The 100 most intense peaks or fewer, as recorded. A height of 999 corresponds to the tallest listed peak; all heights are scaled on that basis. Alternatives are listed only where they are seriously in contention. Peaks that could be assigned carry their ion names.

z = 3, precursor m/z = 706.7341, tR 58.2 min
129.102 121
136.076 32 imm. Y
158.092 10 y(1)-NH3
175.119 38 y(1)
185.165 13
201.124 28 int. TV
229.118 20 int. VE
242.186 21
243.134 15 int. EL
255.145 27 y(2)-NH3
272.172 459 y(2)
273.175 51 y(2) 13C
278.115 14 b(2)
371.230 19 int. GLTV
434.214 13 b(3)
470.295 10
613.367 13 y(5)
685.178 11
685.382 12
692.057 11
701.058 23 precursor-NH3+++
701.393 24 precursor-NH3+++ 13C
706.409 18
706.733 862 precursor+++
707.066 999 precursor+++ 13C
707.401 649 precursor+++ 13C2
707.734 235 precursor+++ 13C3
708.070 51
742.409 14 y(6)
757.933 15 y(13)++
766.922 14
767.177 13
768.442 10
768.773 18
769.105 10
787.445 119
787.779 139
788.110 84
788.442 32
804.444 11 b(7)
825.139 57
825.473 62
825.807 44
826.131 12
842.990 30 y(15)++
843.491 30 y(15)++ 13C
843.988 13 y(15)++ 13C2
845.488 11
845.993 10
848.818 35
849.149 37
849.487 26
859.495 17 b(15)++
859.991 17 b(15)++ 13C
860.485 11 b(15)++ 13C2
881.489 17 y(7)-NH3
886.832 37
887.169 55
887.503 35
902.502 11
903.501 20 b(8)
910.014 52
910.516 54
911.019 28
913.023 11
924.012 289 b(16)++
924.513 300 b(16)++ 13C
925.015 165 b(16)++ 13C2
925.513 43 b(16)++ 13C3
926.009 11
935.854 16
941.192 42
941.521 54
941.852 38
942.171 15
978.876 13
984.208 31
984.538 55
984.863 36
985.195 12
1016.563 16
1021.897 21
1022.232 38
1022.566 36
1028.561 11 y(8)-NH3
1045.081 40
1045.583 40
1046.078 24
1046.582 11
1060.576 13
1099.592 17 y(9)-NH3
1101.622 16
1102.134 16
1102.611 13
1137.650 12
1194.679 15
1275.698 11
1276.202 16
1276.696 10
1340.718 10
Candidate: YNRGLTVVVAFRELVEPR
How sure: 0.99
Theoretical neutral mass: 2117.1746 Da | Error: +2.8 ppm | Intensity explained: 70% | Source protein: Farnesyl pyrophosphate synthase (FDPS, P14324) | Location: 124-141 | Taxon: Homo sapiens | Observed mass: 2117.180 Da

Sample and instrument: The sample material stems from Homo sapiens. Protein cleavage by trypsin. Precursor fragmentation: HCD.